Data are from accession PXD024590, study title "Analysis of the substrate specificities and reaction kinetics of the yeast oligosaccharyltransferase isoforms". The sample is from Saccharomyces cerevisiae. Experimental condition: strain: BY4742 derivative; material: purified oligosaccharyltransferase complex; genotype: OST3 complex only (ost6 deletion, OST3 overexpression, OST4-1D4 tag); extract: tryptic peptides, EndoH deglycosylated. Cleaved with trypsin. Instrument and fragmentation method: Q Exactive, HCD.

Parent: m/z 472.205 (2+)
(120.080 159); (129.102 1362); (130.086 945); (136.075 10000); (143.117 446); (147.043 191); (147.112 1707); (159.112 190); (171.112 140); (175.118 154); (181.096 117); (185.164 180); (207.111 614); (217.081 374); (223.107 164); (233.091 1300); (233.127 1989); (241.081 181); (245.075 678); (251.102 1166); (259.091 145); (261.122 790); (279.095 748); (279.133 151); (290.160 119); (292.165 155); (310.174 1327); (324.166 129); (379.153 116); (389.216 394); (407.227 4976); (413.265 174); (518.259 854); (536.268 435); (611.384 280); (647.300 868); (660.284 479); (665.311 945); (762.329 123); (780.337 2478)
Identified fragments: 136.075 is imm Y, 407.227 is y(3), 780.337 is y(6), 233.127 is int(PY-CO), 147.112 is y(1), 129.102 is y(1)-H2O, 310.174 is y(2), 251.102 is a(2), 665.311 is y(5), 130.086 is y(1)-NH3, 647.300 is y(5)-H2O, 518.259 is y(4)-H2O, 261.122 is int(PY), 279.095 is b(2), 245.075 is int(DE), 536.268 is y(4), 389.216 is y(3)-H2O, 217.081 is int(DE-CO), 241.081 is int(EE-H2O), 292.165 is y(2)-H2O, 259.091 is int(EE), 762.329 is y(6)-H2O
Suggested sequence: YDEEPYK
Estimated confidence: 99%
Alternatives: nothing close
Modified residues: none
Calculated monoisotopic mass: 942.3971 Da
Share of listed intensity explained: 86%
Protein match: Dolichyl-diphosphooligosaccharide--protein glycosyltransferase subunit WBP1 (WBP1, P33767)
Position in protein: 279-285
Species: Saccharomyces cerevisiae
Peptide ends: one end was not made by the enzyme
Order taken from the database: none